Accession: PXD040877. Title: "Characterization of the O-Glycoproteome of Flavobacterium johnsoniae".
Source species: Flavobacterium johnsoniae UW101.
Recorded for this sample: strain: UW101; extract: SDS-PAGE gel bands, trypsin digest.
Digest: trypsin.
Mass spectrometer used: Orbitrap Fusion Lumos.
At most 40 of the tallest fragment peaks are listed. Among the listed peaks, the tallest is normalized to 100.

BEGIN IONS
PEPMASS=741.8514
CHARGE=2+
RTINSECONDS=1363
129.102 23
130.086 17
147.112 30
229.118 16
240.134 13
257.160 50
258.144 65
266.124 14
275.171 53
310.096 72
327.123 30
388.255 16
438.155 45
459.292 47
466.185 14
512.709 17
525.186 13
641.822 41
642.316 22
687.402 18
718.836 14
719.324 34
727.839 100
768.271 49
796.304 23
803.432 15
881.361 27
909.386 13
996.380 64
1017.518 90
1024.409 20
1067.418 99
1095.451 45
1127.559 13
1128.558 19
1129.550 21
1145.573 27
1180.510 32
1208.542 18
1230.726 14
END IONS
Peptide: none found
Observed mass: 1481.688 Da